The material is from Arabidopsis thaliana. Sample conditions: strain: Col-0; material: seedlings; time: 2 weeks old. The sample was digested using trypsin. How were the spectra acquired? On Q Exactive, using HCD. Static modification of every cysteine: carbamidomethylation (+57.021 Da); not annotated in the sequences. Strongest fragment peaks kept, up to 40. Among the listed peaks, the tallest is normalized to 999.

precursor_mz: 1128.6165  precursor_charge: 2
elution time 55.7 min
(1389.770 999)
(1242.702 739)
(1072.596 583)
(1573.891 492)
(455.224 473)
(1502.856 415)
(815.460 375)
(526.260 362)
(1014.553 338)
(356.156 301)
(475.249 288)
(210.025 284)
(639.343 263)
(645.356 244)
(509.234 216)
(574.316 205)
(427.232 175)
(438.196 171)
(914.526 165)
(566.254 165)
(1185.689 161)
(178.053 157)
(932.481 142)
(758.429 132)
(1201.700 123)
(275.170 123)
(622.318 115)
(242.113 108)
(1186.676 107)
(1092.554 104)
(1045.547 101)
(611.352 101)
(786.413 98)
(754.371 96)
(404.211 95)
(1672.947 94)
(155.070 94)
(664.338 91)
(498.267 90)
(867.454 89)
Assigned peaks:
275.170  y3+
404.211  y4+
475.249  y5+
574.316  y6+
645.356  y7+
815.460  y9+
914.526  y10+
1072.596  y12+
1185.689  y13+
1242.702  y14+
1389.770  y15+
1502.856  y16+
1573.891  y17+
1672.947  y18+
1014.553  y22++
754.371  b8+
867.454  b9+
566.254  b6-H2O+
242.113  int(PGS)
356.156  int(PGSN)
455.224  int(PGSNV)
526.260  int(PGSNVA)
Call: VEPGSNVAIFGLGTVGLAVAEGAK [very strong, 99%]
Mods: none
Molecular formula: C101H166N26O32
Bond coverage: 15 of 23
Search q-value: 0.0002